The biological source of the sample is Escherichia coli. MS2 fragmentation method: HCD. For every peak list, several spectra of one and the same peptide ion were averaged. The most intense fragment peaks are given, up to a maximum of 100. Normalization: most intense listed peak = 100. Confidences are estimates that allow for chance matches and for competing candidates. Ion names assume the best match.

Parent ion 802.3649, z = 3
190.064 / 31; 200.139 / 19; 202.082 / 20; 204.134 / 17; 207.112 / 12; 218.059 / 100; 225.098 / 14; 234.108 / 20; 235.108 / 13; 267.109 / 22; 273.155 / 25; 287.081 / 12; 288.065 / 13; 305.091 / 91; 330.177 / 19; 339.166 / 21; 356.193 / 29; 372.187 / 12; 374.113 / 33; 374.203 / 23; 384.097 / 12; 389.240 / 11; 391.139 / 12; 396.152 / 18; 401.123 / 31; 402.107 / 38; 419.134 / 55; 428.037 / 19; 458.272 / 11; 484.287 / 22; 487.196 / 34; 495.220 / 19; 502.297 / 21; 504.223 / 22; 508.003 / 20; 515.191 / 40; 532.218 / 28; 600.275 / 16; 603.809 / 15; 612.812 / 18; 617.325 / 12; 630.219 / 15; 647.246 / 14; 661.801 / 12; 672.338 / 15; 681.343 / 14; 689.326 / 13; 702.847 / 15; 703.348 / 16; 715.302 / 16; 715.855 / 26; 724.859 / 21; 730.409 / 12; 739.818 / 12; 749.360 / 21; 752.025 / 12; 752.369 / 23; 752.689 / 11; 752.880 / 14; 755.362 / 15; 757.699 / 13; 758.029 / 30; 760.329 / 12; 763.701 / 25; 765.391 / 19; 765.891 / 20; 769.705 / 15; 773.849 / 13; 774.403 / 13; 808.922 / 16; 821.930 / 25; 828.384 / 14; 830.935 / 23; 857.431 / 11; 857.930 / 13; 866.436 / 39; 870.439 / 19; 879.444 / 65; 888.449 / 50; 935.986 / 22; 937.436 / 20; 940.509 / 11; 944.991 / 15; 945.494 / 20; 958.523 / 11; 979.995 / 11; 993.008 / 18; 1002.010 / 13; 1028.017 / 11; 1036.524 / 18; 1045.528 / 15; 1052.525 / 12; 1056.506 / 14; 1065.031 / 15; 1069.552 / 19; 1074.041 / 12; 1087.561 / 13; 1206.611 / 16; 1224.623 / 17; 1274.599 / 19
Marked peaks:
204.134 y2+ +GK
600.275 y5+ +KTS(ph)
715.302 y6+ +D
828.384 y7+ +L
1056.506 y9+ +EV
661.801 y11++ +HE
773.849 y13++ +SH
937.436 y16++ +DLV
218.059 b2+ +C(cam)G
305.091 b3+ +S
419.134 b4+ +N
532.218 b5+ +I
647.246 b6+ +D
760.329 b7+ +L
739.818 b13++
273.155 y3-H3PO4+
374.203 y4-H3PO4+
502.297 y5-H3PO4+
617.325 y6-H3PO4+
730.409 y7-H3PO4+
958.523 y9-H3PO4+
1087.561 y10-H3PO4+
1224.623 y11-H3PO4+
612.812 y11-H3PO4++
681.343 y12-H3PO4++
724.859 y13-H3PO4++
830.935 y15-H3PO4++
888.449 y16-H3PO4++
944.991 y17-H3PO4++
1002.010 y18-H3PO4++
1045.528 y19-H3PO4++
1074.041 y20-H3PO4++
287.081 b3-H2O+
401.123 b4-H2O+
402.107 b4-NH3+
515.191 b5-NH3+
630.219 b6-NH3+
190.064 a2+
391.139 a4+
504.223 a5+
769.705 precursor-H3PO4+++
202.082 internal-SN
225.098 internal-SH
267.109 internal-HE
372.187 internal-GSNI
396.152 internal-HEE
495.220 internal-HEEV
945.494 y17-H3PO4++ isotope
Top hit: C(cam)GSNIDLVSHHEEVLDKTS(ph)GK
Reliability: high, 90%
Other contenders: C(cam)GSNIDLVSHHEEVLDKT(ph)SGK, very low, 5%
Formula: C96H158N29O39PS; Theoretical neutral mass: 2404.0730 Da; Share of listed intensity explained: 53%; Source protein: Bifunctional glutathionylspermidine synthetase/amidase (gss, P0AES0); Position in protein: 539-559; Order taken from the database: C1-G2, S9-H10, H11-E12, K17-S19, G20-K21